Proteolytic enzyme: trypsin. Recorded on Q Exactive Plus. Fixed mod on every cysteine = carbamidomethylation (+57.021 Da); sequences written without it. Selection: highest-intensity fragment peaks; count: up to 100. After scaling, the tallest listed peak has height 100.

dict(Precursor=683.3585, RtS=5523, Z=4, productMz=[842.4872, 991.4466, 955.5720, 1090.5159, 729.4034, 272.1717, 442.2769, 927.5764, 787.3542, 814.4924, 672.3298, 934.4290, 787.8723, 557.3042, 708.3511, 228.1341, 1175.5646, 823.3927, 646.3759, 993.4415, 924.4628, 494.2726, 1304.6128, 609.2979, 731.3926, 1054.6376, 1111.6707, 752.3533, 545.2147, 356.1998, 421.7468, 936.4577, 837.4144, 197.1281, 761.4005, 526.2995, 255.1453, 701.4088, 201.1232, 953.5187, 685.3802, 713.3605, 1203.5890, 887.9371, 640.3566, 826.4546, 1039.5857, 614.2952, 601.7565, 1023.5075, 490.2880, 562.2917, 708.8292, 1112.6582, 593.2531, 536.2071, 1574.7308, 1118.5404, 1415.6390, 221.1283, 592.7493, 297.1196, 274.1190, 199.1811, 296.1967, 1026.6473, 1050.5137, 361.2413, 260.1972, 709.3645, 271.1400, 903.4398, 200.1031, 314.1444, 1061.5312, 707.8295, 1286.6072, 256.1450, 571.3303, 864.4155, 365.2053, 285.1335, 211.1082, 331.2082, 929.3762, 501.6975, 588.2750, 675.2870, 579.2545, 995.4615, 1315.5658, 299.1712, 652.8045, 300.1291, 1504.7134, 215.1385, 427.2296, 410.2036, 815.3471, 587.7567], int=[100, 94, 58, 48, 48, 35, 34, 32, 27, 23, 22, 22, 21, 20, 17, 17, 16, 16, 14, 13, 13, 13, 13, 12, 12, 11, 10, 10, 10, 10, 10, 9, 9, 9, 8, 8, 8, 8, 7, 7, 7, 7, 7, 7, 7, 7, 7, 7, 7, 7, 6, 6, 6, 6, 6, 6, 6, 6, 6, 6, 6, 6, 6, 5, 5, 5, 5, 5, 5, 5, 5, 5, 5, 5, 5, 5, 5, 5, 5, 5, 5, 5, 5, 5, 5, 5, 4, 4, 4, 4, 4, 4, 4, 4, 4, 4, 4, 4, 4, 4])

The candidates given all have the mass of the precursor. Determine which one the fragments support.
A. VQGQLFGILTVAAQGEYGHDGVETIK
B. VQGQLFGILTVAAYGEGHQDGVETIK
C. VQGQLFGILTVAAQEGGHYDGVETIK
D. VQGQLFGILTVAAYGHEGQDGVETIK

C. b and y ion matches: 15 for A, 12 for B, 18 for C and 12 for D.

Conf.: 0.99
Ion assignments:
| m/z | ion |
|---|---|
| 211.11 | b2-NH3 |
| 228.13 | b2 |
| 260.20 | y2 |
| 361.24 | y3 |
| 490.29 | y4 |
| 526.30 | b5 |
| 646.38 | y6 |
| 652.80 | y12²⁺ |
| 707.83 | y13-H2O²⁺ |
| 713.36 | b7-NH3 |
| 752.35 | y14²⁺ |
| 761.40 | y7 |
| 787.87 | y15²⁺ |
| 826.45 | b8-NH3 |
| 837.41 | y16²⁺ |
| 887.94 | y17²⁺ |
| 924.46 | y8 |
| 1039.59 | b10-H2O |
| 1061.53 | y9 |
| 1118.54 | y10 |
| 1175.56 | y11 |
| 1286.61 | y12-H2O |
| 1304.61 | y12 |
| 1415.64 | y13-NH3 |
| 1574.73 | y15 |
Probable second peptide in the scan: RPFGISALIVGFDDDGIPR, charge 3, m/z 682.37; its peaks: y2 272.17, y4 442.28, y5 557.30, b5 571.33, y6 672.33, b7 729.40, y7 787.35, b8 842.49, y8 934.43, b9 955.57, y9 991.45, b10 1054.64, y10 1090.52, y11 1203.59